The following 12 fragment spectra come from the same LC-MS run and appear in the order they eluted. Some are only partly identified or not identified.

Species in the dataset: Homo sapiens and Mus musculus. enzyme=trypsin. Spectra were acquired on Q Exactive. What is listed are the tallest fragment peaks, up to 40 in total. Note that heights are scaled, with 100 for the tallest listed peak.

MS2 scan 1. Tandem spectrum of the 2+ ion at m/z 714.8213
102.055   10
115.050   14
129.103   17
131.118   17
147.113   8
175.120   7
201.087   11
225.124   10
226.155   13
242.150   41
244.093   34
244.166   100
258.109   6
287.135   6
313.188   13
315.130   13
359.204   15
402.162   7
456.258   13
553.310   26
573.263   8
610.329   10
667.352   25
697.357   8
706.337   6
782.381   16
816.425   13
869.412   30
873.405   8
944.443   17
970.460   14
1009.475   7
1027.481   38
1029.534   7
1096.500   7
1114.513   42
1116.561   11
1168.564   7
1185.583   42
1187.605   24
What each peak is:
| m/z | ion |
|---|---|
| 102.055 | Imm-E |
| 115.050 | b2 |
| 175.120 | y1 |
| 201.087 | internal-EA |
| 244.093 | b3 |
| 258.109 | internal-GEA |
| 287.135 | a4 |
| 315.130 | b4 |
| 359.204 | y3 |
| 402.162 | b5 |
| 456.258 | y4 |
| 553.310 | y5 |
| 610.329 | y6 |
| 667.352 | y7 |
| 782.381 | y8 |
| 869.412 | y9 |
| 970.460 | y10 |
| 1009.475 | y11-H2O |
| 1027.481 | y11 |
| 1096.500 | y12-H2O |
| 1114.513 | y12 |
Candidates:
- GGEASGTSDGGPPPSR, probability 0.99
Modified residues: none | Formula: C56H89N19O25 | Species: Homo sapiens | Measured neutral mass: 1427.628 Da
Likely co-fragmented peptide: LQASNVTNKNDPK [z=2] - y1 147.113, b2 242.150, y2 244.166, b3 313.188, y7 816.425, y9 1029.534, y10 1116.561, b11 1185.583, y11 1187.605

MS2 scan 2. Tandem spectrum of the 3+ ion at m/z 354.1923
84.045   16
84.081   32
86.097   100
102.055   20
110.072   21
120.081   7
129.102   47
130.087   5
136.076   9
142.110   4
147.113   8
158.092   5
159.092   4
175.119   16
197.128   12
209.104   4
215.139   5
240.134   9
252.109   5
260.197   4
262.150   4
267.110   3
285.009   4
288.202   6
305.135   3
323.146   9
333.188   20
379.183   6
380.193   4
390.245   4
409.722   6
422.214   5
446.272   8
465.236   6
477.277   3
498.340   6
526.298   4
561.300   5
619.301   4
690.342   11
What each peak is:
| m/z | ion |
|---|---|
| 84.045 | Imm-E-H2O |
| 84.081 | Imm-K-NH3 |
| 86.097 | Imm-L/I |
| 102.055 | Imm-E |
| 158.092 | y1-NH3 |
| 175.119 | y1 |
| 215.139 | a2 |
| 333.188 | y3 |
| 409.722 | y7^2 |
| 446.272 | y4 |
| 465.236 | y8-H2O^2 |
| 561.300 | y5 |
| 690.342 | y6 |
Candidates:
- LEKEDLGTR, probability 0.99
Modified residues: none | Formula: C44H77N13O17 | Measured neutral mass: 1059.555 Da

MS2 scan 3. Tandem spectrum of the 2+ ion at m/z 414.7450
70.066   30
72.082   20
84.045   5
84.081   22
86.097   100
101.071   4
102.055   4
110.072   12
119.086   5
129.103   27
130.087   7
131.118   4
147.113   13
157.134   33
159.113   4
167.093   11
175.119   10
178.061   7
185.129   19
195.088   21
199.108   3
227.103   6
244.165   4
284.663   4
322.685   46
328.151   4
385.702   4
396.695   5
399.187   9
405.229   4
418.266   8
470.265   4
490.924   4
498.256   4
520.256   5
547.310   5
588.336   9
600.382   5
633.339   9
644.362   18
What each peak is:
| m/z | ion |
|---|---|
| 70.066 | Imm-P |
| 72.082 | Imm-V |
| 84.045 | Imm-E-H2O |
| 84.081 | Imm-K-NH3 |
| 86.097 | Imm-L/I |
| 102.055 | Imm-E |
| 129.103 | y1-H2O |
| 130.087 | y1-NH3 |
| 147.113 | y1 |
| 157.134 | a2 |
| 185.129 | b2 |
| 199.108 | internal-PE-CO |
| 227.103 | internal-PE |
| 322.685 | y6^2 |
| 328.151 | internal-PET |
| 399.187 | internal-APET |
| 418.266 | y4 |
| 498.256 | internal-PETAV |
| 547.310 | y5 |
| 644.362 | y6 |
Candidates:
- IAPETAVK, probability 0.75
- IAPESAIK, probability 0.25
Another sequence also explains some of the peaks.
Measured neutral mass: 827.475 Da

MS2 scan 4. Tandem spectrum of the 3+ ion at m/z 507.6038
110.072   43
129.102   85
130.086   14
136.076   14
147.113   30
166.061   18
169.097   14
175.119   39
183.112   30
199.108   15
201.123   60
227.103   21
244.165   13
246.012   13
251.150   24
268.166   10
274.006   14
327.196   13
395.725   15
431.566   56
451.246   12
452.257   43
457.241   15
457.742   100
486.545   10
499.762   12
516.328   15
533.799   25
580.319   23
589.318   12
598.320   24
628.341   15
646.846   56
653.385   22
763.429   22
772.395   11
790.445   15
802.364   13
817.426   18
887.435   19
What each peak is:
| m/z | ion |
|---|---|
| 110.072 | Imm-H |
| 136.076 | Imm-Y |
| 175.119 | y1 |
| 201.123 | a2 |
| 327.196 | y5^2 |
| 395.725 | y6^2 |
| 431.566 | y10^3 |
| 516.328 | y4 |
| 533.799 | y8^2 |
| 589.318 | y9-H2O^2 |
| 598.320 | y9^2 |
| 646.846 | y10^2 |
| 653.385 | y5 |
| 790.445 | y6 |
Candidates:
- EVPEYLHHVNKR, probability 0.99
Modified residues: none | Formula: C68H105N21O19 | Measured neutral mass: 1519.790 Da

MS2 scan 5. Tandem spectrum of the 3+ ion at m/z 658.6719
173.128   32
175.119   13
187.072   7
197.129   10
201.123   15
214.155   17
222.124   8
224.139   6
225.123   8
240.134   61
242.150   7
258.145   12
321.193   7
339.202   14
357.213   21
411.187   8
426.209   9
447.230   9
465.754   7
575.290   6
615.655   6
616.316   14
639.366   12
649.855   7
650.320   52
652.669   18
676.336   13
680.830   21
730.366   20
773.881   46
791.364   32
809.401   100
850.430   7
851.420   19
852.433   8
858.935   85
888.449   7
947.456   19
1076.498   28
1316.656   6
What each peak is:
| m/z | ion |
|---|---|
| 173.128 | internal-IS-CO |
| 175.119 | y1 |
| 201.123 | internal-IS |
| 240.134 | b2-H2O |
| 258.145 | b2 |
| 339.202 | b3-H2O |
| 357.213 | b3 |
| 615.655 | y17^3 |
| 616.316 | y11^2 |
| 652.669 | precursor-H2O^3 |
| 680.830 | y12^2 |
| 730.366 | y13^2 |
| 773.881 | y14^2 |
| 809.401 | y15^2 |
| 858.935 | y16^2 |
Candidates:
- EKVASVESQGQEISGNRR, probability 0.90
Modified residues: none | Formula: C79H136N28O31 | Species: Homo sapiens | Measured neutral mass: 1972.994 Da

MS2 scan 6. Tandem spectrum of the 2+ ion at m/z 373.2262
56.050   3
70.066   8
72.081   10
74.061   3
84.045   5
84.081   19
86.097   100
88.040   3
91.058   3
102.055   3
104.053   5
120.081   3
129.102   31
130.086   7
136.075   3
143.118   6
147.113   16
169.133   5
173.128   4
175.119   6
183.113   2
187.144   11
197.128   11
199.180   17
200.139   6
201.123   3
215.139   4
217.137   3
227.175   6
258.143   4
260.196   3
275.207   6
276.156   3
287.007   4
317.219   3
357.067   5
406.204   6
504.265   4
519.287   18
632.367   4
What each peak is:
| m/z | ion |
|---|---|
| 84.081 | Imm-K-NH3 |
| 86.097 | Imm-L/I |
| 88.040 | Imm-D |
| 129.102 | y1-H2O |
| 130.086 | y1-NH3 |
| 147.113 | y1 |
| 173.128 | internal-IS-CO |
| 183.113 | internal-IS-H2O |
| 199.180 | a2 |
| 201.123 | internal-IS |
| 227.175 | b2 |
| 260.196 | y2 |
| 317.219 | y3 |
| 632.367 | y6 |
Candidates:
- IISDGLK, probability 0.98
Modified residues: none | Formula: C33H60N8O11 | Measured neutral mass: 744.438 Da

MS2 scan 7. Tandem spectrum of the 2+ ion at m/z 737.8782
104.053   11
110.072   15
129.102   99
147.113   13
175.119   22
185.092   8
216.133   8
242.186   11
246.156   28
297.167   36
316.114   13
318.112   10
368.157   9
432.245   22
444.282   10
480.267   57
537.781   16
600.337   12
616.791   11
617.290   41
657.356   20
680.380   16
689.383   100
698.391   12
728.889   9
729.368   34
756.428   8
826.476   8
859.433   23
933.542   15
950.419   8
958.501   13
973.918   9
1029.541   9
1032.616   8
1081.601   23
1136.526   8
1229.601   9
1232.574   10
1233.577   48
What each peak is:
| m/z | ion |
|---|---|
| 104.053 | Imm-M |
| 110.072 | Imm-H |
| 175.119 | y1 |
| 242.186 | b2 |
| 617.290 | y11^2 |
| 729.368 | precursor-NH3^2 |
| 1233.577 | y11 |
Candidates:
- LKELGATMDGFHR, probability 0.40
- KIPSVEDSLGEGSR as its M+1 isotope, probability 0.05
- other, probability 0.55
Another sequence also explains some of the peaks.
Measured neutral mass: 1473.742 Da

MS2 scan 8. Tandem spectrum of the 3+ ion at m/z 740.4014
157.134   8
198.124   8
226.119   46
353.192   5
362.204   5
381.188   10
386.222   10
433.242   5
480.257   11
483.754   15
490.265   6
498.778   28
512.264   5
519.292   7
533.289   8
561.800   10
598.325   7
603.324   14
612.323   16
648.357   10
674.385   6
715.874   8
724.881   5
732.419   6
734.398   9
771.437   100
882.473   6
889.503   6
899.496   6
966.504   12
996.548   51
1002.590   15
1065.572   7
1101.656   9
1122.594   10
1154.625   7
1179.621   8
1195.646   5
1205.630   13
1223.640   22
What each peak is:
| m/z | ion |
|---|---|
| 226.119 | b2-H2O |
| 362.204 | y4 |
| 386.222 | y9^2 |
| 433.242 | y5 |
| 480.257 | b4-NH3 |
| 483.754 | b9^2 |
| 490.265 | y11-NH3^2 |
| 498.778 | y11^2 |
| 533.289 | b10^2 |
| 561.800 | b11^2 |
| 603.324 | b12-H2O^2 |
| 612.323 | b12^2 |
| 674.385 | y8 |
| 715.874 | b14-H2O^2 |
| 724.881 | b14^2 |
| 734.398 | precursor-H2O^3 |
| 771.437 | y9 |
| 882.473 | y10-NH3 |
| 899.496 | y10 |
| 966.504 | b9 |
| 996.548 | y11 |
| 1065.572 | b10 |
| 1122.594 | b11 |
| 1154.625 | y13 |
| 1195.646 | a12 |
| 1205.630 | b12-H2O |
| 1223.640 | b12 |
Candidates:
- DKRPLSGPDVGTPQPAGLASGAK, probability 0.90
Modified residues: none | Formula: C95H159N29O32 | Species: Homo sapiens | Measured neutral mass: 2218.182 Da

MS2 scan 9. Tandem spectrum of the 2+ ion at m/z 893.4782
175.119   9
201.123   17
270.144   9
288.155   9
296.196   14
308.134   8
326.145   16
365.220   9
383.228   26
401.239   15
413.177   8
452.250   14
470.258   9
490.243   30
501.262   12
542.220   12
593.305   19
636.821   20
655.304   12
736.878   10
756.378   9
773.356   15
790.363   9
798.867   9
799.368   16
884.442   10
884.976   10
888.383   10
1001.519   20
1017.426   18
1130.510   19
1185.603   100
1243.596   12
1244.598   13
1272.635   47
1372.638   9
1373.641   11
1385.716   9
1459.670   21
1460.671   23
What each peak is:
| m/z | ion |
|---|---|
| 175.119 | y1 |
| 201.123 | b2 |
| 270.144 | internal-SLS-H2O |
| 288.155 | internal-SLS |
| 296.196 | b3-H2O |
| 383.228 | b4-H2O |
| 401.239 | b4 |
| 490.243 | y4 |
| 501.262 | y9^2 |
| 593.305 | y11^2 |
| 636.821 | y12^2 |
| 736.878 | y14^2 |
| 1001.519 | y9 |
| 1185.603 | y11 |
| 1272.635 | y12 |
| 1385.716 | y13 |
Candidates:
- LSLSLSPSPQTGKPSMR, probability 0.99
Modified residues: none | Formula: C76H132N22O25S | Species: Homo sapiens | Measured neutral mass: 1784.942 Da
Likely co-fragmented peptide: STHSELLEDYYQSGR [z=2] - b3 326.145, b4 413.177, b5 542.220, b6 655.304, y6 773.356, y7 888.383, y8 1017.426, y9 1130.510, y10 1243.596, y11 1372.638, y12 1459.670

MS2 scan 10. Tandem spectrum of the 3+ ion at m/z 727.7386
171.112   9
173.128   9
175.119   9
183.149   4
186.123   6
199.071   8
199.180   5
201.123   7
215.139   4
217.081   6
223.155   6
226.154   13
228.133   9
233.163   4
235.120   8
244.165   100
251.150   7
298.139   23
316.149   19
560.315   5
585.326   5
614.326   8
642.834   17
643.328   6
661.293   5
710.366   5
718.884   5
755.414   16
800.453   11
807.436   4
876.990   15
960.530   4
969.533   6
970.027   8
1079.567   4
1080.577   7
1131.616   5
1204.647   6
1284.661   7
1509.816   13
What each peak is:
| m/z | ion |
|---|---|
| 171.112 | internal-GL |
| 199.071 | b2-H2O |
| 215.139 | internal-LT |
| 217.081 | b2 |
| 223.155 | internal-HL-CO |
| 226.154 | y2-H2O |
| 228.133 | internal-QV |
| 235.120 | internal-PH |
| 244.165 | y2 |
| 251.150 | internal-HL |
| 298.139 | b3-H2O |
| 316.149 | b3 |
| 800.453 | y8 |
| 876.990 | y16^2 |
| 960.530 | b18-H2O^2 |
| 969.533 | b18^2 |
| 970.027 | b18^2+i |
| 1131.616 | b10 |
Candidates:
- ESVLPHLQVQHLTGGLIDPK, probability 0.90
Modified residues: none | Formula: C98H161N27O29 | Species: Homo sapiens | Measured neutral mass: 2180.194 Da

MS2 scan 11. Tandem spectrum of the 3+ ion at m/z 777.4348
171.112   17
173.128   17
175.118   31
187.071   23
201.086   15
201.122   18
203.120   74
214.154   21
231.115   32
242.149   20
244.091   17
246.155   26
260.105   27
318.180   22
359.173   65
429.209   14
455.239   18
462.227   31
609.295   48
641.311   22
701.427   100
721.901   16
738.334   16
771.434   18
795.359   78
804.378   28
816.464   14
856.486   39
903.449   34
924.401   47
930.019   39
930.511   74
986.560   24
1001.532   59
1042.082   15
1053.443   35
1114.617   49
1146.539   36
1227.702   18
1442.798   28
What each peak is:
| m/z | ion |
|---|---|
| 171.112 | internal-GL |
| 173.128 | internal-SL-CO |
| 201.122 | internal-SL |
| 203.120 | a2 |
| 214.154 | internal-QL-CO |
| 231.115 | b2 |
| 242.149 | internal-QL |
| 260.105 | internal-MQ |
| 318.180 | internal-LFG |
| 359.173 | b3 |
| 701.427 | y6 |
| 721.901 | y13^2 |
| 771.434 | y14^2 |
| 856.486 | y16^2 |
| 930.019 | y17^2 |
| 986.560 | y18^2 |
| 1001.532 | y9 |
| 1042.082 | y19-NH3^2 |
| 1114.617 | y10 |
| 1227.702 | y11 |
| 1442.798 | y13 |
Candidates:
- VMQLFGLVNTLLANDPTSLRK, probability 0.99
Modified residues: none | Formula: C104H176N28O30S | Measured neutral mass: 2329.283 Da

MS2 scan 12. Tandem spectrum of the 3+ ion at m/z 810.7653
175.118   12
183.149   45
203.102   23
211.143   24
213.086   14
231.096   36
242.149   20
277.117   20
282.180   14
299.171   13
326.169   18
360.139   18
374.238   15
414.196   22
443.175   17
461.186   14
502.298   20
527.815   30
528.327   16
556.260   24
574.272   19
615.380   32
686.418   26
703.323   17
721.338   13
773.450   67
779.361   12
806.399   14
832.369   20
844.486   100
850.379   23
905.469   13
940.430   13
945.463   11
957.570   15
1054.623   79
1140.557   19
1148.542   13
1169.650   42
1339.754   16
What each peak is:
| m/z | ion |
|---|---|
| 183.149 | internal-PI-CO |
| 203.102 | a2 |
| 211.143 | internal-PI |
| 213.086 | b2-H2O |
| 231.096 | b2 |
| 242.149 | internal-IQ |
| 277.117 | internal-FE |
| 282.180 | internal-PIA |
| 299.171 | internal-IQG |
| 326.169 | internal-IDP |
| 360.139 | b3 |
| 374.238 | y3 |
| 414.196 | internal-QGID |
| 443.175 | b4-H2O |
| 461.186 | b4 |
| 502.298 | y4 |
| 527.815 | y10^2 |
| 556.260 | b5-H2O |
| 574.272 | b5 |
| 615.380 | y5 |
| 686.418 | y6 |
| 703.323 | b6-H2O |
| 721.338 | b6 |
| 773.450 | y7 |
| 832.369 | b7-H2O |
| 844.486 | y8 |
| 850.379 | b7 |
| 957.570 | y9 |
| 1054.623 | y10 |
| 1148.542 | b10 |
| 1169.650 | y11 |
| 1339.754 | y13 |
Candidates:
- TEETLFEIQGIDPIASAIQNLK, probability 0.99
Modified residues: none | Formula: C108H176N26O37 | Species: Homo sapiens | Measured neutral mass: 2429.274 Da